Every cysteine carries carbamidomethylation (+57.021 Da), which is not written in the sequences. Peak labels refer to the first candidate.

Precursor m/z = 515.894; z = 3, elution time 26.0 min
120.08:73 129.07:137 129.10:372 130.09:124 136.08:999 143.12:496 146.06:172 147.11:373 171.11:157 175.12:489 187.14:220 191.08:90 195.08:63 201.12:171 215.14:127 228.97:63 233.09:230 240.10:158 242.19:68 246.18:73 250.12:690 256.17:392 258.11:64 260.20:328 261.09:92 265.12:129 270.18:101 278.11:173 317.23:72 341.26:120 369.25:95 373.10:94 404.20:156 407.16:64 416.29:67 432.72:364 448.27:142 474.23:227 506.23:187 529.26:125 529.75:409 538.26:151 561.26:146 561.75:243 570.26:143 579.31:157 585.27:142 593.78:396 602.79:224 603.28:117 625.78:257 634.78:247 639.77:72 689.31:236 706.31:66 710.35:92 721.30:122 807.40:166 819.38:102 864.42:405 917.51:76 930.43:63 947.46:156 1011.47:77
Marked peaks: 136.08 [immonium Y]; 175.12 [y1]; 240.10 [internal EQ-H2O]; 250.12 [a2]; 258.11 [internal EQ]; 261.09 [b2-NH3]; 278.11 [b2]; 317.23 [y2]; 404.20 [y6^2]; 407.16 [b3]; 432.72 [y7^2]; 448.27 [y3]; 474.23 [y8-CH4SO^2]; 506.23 [y8^2]; 538.26 [y9-CH4SO^2]; 561.75 [y9-NH3^2]; 570.26 [y9^2]; 579.31 [y4]; 602.79 [y10-CH4SO^2]; 625.78 [y10-H2O^2]; 634.78 [y10^2]; 710.35 [y5]; 807.40 [y6]; 864.42 [y7]; 947.46 [y8-CH4SO]
Suggested sequence: NYEQM[Oxidation]GPMMMK[Methyl]R
Posterior probability: 90%
Competing matches: none
Matched intensity: 49%; Backbone bonds with an ion: 10 of 11; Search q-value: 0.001

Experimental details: Experimental condition: organism: Metallosphaera javensis and Candidatus Micrarchaeota ARM-1; material: whole cells; treatment: co-culture with symbiont ARM-1. Digestion was done with trypsin. Setup: Orbitrap Exploris 480, HCD.